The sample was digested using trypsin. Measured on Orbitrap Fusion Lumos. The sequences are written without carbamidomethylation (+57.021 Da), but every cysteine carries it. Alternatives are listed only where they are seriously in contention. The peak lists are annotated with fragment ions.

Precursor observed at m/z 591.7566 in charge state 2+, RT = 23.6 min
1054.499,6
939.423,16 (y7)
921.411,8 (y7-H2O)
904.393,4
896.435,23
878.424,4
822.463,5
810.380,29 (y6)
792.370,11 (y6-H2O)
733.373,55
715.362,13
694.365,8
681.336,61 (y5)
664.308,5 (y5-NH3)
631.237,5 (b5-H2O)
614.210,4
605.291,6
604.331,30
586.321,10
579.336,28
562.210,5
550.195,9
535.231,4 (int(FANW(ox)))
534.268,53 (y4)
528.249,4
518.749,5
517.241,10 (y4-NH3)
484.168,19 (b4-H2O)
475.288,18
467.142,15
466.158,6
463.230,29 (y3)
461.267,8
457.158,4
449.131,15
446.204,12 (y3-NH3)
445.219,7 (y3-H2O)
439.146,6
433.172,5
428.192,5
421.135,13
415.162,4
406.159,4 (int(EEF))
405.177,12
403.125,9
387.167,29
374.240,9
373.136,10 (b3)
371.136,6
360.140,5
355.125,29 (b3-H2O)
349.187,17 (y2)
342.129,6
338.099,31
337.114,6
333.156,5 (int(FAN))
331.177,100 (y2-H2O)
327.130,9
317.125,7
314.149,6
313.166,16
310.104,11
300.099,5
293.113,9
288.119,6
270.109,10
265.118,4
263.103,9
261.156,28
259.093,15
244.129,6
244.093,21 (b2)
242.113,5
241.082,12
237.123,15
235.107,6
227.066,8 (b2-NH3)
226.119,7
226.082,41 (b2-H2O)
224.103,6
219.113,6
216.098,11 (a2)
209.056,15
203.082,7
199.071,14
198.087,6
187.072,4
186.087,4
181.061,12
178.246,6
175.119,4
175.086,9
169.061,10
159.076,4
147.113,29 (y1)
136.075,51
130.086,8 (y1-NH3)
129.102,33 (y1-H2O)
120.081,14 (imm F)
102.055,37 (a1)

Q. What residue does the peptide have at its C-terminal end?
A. It is lysine (K).

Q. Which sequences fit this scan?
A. {"ENEEFANW(ox)K": "90%"}

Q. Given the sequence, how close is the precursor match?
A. The calculated m/z comes out at 591.7567, for an error of -0.2 ppm.

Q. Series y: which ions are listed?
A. y1, y2, y3, y4, y5, y6 and y7.